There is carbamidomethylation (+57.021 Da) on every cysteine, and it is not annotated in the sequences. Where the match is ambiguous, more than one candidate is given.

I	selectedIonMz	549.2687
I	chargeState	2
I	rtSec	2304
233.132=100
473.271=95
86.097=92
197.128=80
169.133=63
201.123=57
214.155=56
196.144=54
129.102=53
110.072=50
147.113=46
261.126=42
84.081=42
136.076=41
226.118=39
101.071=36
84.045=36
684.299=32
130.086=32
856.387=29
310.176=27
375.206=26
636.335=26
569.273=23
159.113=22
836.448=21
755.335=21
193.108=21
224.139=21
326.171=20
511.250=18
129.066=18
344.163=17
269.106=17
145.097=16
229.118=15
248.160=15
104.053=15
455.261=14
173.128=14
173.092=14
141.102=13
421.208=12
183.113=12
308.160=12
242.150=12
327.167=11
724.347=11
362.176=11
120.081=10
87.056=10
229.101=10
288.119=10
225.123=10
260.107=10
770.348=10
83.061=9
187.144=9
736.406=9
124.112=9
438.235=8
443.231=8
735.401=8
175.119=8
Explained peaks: 147.11 (y1 +K), 310.18 (y2 +Y), 438.24 (y3 +Q), 569.27 (y4 +M), 684.30 (y5 +D), 755.34 (y6 +A), 856.39 (y7 +T), 242.15 (b2 +QI), 129.10 (y1-H2O), 130.09 (y1-NH3), 421.21 (y3-NH3), 224.14 (b2-H2O), 225.12 (b2-NH3), 326.17 (b3-NH3), 511.25 (b5-H2O), 770.35 (b7-H2O), 101.07 (a1), 214.16 (a2), 288.12 (TAD internal), 84.05 (imm Q-NH3), 84.08 (imm K-NH3), 86.10 (imm L/I), 104.05 (imm M), 136.08 (imm Y)
Top hit: QITADMQYK
Certainty: 99%
Modifications: none
Monoisotopic mass: 1096.5223 Da
Precursor error: +0.5 ppm
Bond coverage: 7 of 8
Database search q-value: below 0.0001
Species: Dicentrarchus labrax
Neutral mass: 1096.523 Da
Order not shown by the fragments: Q1-I2
Likely interfering peptide: M[Oxidation]LTVYPQTK, charge 2, m/z 548.79; its peaks: 248.16 (y2), 261.13 (b2), 362.18 (b3), 473.27 (y4), 636.34 (y5), 735.40 (y6), 836.45 (y7)

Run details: Source species: Dicentrarchus labrax. Recorded for this sample: material: liver; time: 85 days of feeding. Cleavage enzyme: trypsin. Which instrument? Q Exactive.